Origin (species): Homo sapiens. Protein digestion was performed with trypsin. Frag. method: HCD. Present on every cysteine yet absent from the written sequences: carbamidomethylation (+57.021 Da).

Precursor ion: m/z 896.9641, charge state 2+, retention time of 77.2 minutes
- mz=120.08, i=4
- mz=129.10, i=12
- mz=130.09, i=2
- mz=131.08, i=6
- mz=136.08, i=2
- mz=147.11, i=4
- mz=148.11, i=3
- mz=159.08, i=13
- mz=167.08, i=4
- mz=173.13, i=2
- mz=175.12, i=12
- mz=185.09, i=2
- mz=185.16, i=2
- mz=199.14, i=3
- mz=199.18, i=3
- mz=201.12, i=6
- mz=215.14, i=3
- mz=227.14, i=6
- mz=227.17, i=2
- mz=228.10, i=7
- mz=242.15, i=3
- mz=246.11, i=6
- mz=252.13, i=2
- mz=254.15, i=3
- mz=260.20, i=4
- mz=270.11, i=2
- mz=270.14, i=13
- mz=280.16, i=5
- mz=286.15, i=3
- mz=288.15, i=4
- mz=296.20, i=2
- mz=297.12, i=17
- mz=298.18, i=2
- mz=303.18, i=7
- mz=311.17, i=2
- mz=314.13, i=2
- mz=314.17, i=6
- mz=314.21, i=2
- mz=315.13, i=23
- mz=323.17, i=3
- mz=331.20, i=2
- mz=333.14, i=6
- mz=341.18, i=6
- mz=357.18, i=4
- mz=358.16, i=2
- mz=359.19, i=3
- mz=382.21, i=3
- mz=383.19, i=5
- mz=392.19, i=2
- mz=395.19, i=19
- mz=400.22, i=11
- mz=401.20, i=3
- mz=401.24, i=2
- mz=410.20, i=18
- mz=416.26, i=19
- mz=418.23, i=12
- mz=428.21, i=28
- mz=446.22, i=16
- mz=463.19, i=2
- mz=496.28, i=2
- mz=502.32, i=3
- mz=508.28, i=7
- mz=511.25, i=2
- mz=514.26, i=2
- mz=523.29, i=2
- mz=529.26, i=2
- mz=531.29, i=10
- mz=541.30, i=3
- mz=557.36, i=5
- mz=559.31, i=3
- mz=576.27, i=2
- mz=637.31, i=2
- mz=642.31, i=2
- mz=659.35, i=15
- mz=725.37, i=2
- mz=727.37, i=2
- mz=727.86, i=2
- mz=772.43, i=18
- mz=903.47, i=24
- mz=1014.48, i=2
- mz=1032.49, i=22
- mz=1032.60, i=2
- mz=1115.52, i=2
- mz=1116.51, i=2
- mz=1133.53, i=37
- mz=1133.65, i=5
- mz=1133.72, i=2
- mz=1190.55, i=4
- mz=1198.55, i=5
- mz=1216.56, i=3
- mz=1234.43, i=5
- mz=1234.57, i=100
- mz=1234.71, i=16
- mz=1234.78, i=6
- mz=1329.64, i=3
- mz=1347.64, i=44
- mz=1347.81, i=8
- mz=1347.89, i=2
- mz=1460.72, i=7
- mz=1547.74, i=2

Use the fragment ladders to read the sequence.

The precursor at m/z 896.9641, charge 2+, has a neutral mass of 1791.914 Da.

The y series is read from the C-terminus and starts from water plus a proton (19.018):
y1 175.12: +156.10 = R
y2 303.18: +128.06 = Q
y3 416.26: +113.08 = L/I
y4 531.29: +115.03 = D
y5 659.35: +128.06 = Q
y6 772.43: +113.08 = L/I
y7 903.47: +131.04 = M
Subtracting the last y ion from MH+: 889.45 = residues left unassigned

b ions: N-terminus first, starting mass one proton (1.007):
b2 159.08: +158.07 = a mass that would fit A + S, or G + T
b3 246.11: +87.03 = S
b4 333.14: +87.03 = S
b5 446.22: +113.08 = L/I
b6 559.31: +113.09 = L/I

Between the cleavages of b 559.31 and y 903.47, by the precursor mass: 331.15 = residues left unassigned

Putting the steps together: [gap 158.07]SSLL[gap 331.15]MLQDLQR. This is not a full sequence. I and L are not distinguished.

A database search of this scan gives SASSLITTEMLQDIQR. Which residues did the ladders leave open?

SA weighs 158.069, for the gap of 158.07.
TTE weighs 331.138, for the gap of 331.15.
Peptide mass: 1791.904 Da (calculated).

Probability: 0.99
Assigned peaks:
| m/z | ion |
|---|---|
| 131.08 | a2 |
| 159.08 | b2 |
| 175.12 | y1 |
| 228.10 | b3-H2O |
| 246.11 | b3 |
| 270.14 | int SSL-H2O |
| 286.15 | y2-NH3 |
| 288.15 | int SSL |
| 296.20 | int SLI-H2O |
| 303.18 | y2 |
| 314.21 | int SLI |
| 315.13 | b4-H2O |
| 333.14 | b4 |
| 357.18 | int LQD |
| 359.19 | int ASSL |
| 401.24 | int SSLI |
| 416.26 | y3 |
| 418.23 | a5 |
| 428.21 | b5-H2O |
| 446.22 | b5 |
| 463.19 | int TTEM |
| 514.26 | y4-NH3 |
| 531.29 | y4 |
| 541.30 | b6-H2O |
| 559.31 | b6 |
| 642.31 | y5-NH3 |
| 659.35 | y5 |
| 772.43 | y6 |
| 903.47 | y7 |